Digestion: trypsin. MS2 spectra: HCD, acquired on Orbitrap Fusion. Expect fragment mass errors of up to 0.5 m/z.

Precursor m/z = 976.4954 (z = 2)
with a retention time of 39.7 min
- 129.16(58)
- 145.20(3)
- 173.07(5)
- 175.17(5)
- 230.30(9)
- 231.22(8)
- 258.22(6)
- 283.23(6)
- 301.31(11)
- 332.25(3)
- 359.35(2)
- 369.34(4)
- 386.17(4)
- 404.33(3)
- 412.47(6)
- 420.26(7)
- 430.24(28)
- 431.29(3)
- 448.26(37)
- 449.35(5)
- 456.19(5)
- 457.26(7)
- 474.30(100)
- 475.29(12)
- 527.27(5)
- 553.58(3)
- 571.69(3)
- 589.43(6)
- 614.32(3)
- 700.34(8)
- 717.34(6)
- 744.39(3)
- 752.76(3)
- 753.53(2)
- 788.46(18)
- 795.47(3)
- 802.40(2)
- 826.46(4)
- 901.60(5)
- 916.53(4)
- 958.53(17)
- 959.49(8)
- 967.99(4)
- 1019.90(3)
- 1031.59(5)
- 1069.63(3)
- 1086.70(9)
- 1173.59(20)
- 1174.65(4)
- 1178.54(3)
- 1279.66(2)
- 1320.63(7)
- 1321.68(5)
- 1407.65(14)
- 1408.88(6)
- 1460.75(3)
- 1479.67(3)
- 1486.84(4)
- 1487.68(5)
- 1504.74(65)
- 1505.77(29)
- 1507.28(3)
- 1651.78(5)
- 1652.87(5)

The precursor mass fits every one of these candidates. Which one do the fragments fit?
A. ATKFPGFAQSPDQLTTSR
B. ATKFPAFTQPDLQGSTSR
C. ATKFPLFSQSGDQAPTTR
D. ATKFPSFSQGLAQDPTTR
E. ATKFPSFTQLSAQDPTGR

Answer: D
Matches (b and y ions) = 12 for A, 10 for B, 12 for C, 18 for D and 14 for E.

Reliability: near certain
Peak assignments:
a2	145.20
b2	173.07
y1	175.17
y2-H2O	258.22
b3-H2O	283.23
b3	301.31
a4	420.26
b4-H2O	430.24
b4	448.26
b4+i	449.35
y4-H2O	456.19
y4-NH3	457.26
y4	474.30
y4+i	475.29
b5-H2O	527.27
y5	589.43
b6-H2O	614.32
y6-NH3	700.34
y6	717.34
y7	788.46
y15²⁺	826.46
y8	901.60
y9	958.53
y9+i	959.49
y10-NH3	1069.63
y10	1086.70
y11	1173.59
y11+i	1174.65
y12	1320.63
y12+i	1321.68
y13	1407.65
b14-H2O	1460.75
y14-H2O	1486.84
y14-NH3	1487.68
y14	1504.74
y14+i	1505.77
y15	1651.78
y15+i	1652.87